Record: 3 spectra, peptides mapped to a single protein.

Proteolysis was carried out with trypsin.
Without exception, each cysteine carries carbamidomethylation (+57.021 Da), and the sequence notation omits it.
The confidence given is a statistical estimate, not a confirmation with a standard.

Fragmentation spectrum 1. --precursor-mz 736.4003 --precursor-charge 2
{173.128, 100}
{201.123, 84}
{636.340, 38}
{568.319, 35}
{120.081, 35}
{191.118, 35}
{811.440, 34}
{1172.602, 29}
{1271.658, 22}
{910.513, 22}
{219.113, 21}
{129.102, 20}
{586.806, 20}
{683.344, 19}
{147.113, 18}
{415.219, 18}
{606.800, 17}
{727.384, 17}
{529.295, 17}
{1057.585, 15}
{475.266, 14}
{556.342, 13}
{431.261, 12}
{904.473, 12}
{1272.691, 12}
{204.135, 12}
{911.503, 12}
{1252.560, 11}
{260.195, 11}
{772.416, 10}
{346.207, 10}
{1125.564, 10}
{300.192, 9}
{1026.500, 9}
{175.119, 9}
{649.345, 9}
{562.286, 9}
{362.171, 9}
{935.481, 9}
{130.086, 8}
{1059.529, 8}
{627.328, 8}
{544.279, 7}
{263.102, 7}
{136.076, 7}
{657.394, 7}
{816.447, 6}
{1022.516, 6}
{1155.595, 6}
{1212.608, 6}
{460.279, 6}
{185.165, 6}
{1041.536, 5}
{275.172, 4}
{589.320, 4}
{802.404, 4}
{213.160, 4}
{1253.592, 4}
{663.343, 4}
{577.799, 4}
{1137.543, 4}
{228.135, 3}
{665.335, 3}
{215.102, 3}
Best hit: SIVDFVKDHGNIK
Certainty: 0.99
Lower-ranked matches: none
Ions assigned: 120.081 immonium F, 129.102 y1-18, 130.086 y1-17, 147.113 y1, 173.128 a2, 185.165 int. IV-28, 201.123 b2, 213.160 int. IV, 215.102 int. VD, 228.135 int. NI, 260.195 y2, 263.102 int. DF, 300.192 b3, 362.171 int. VDF, 415.219 b4, 431.261 y4, 529.295 y9^2, 544.279 b5-18, 562.286 b5, 568.319 y5, 577.799 y10-18^2, 586.806 y10^2, 606.800 b11^2, 627.328 y11-18^2, 636.340 y11^2, 663.343 b12^2, 665.335 y6-18, 683.344 y6, 772.416 b7-17, 811.440 y7, 904.473 b8, 910.513 y8, 1041.536 b9, 1057.585 y9, 1172.602 y10, 1212.608 b11
Likely co-fragmented peptide: ADLNNENLEALEK, 2+, precursor 736.87. Ions: 460.279 y4, 589.320 y5, 816.447 y7, 1059.529 y9

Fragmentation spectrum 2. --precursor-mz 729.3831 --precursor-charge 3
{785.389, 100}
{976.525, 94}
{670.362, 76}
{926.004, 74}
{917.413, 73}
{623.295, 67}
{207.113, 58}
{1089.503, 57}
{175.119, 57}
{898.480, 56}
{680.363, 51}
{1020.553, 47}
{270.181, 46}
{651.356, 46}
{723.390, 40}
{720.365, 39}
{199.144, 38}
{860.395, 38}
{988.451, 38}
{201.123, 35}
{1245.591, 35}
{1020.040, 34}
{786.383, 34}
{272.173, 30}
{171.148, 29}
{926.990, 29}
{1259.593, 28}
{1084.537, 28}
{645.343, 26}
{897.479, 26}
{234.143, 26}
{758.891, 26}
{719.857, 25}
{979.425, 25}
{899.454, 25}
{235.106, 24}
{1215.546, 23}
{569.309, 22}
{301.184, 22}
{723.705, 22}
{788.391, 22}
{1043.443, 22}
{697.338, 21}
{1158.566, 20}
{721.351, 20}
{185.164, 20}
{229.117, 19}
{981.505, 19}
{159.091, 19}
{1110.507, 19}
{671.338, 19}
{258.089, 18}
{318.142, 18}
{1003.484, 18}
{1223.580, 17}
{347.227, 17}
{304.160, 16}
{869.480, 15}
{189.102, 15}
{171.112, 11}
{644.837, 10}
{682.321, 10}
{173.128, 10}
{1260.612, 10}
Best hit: FSTGGSKRPAIWIDTGIHSR
Certainty: 0.90
Lower-ranked matches: none
Ions assigned: 159.091 immonium W, 175.119 y1, 207.113 a2, 235.106 b2, 318.142 b3-18, 569.309 y5, 644.837 b12^2, 651.356 y18^3, 670.362 y6, 680.363 y19^3, 723.390 parent-18^3, 723.705 parent-17^3, 758.891 b14^2, 785.389 y7, 897.479 y16^2, 898.480 y8, 926.004 y17^2, 976.525 y18^2, 1020.040 y19^2, 1084.537 y9

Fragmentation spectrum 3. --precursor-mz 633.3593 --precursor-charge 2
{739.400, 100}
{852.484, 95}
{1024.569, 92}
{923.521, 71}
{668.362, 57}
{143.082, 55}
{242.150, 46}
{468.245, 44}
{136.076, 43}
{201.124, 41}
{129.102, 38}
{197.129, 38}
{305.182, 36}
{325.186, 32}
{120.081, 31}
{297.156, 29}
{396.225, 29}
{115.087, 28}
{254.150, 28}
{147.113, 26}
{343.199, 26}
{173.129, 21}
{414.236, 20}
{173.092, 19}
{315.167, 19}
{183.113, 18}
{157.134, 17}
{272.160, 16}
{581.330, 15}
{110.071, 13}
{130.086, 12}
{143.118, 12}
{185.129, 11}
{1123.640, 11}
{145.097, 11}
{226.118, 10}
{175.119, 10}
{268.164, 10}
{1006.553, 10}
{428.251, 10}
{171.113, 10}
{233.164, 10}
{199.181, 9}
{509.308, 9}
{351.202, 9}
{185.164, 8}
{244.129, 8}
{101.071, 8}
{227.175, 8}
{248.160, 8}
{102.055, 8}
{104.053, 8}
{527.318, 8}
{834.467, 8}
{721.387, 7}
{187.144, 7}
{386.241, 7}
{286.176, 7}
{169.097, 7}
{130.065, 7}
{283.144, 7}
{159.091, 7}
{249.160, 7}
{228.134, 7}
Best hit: AAVTALASLYGTK
Certainty: 0.99
Lower-ranked matches: none
Ions assigned: 115.087 a2, 129.102 y1-18, 130.086 y1-17, 136.076 immonium Y, 143.082 b2, 143.118 int. AV-28, 145.097 int. TA-28, 147.113 y1, 157.134 int. AL-28, 171.113 int. AV, 173.092 int. TA, 173.129 int. VT-28, 183.113 int. VT-18, 185.129 int. AL, 201.124 int. VT, 242.150 b3, 248.160 y2, 254.150 int. AVT-18, 268.164 int. TAL-18, 272.160 int. AVT, 286.176 int. TAL, 305.182 y3, 325.186 b4-18, 343.199 b4, 386.241 a5, 396.225 b5-18, 414.236 b5, 468.245 y4, 509.308 b6-18, 527.318 b6, 581.330 y5, 668.362 y6, 721.387 y7-18, 739.400 y7, 834.467 y8-18, 852.484 y8, 923.521 y9, 1006.553 y10-18, 1024.569 y10, 1123.640 y11

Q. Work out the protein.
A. Carboxypeptidase A1 (CPA1, P15085, Homo sapiens).

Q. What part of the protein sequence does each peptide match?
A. FSTGGSKRPAIWIDTGIHSR (162-181), SIVDFVKDHGNIK (288-300), AAVTALASLYGTK (335-347).

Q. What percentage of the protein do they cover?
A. 11% of the protein: 46 of 419 residues.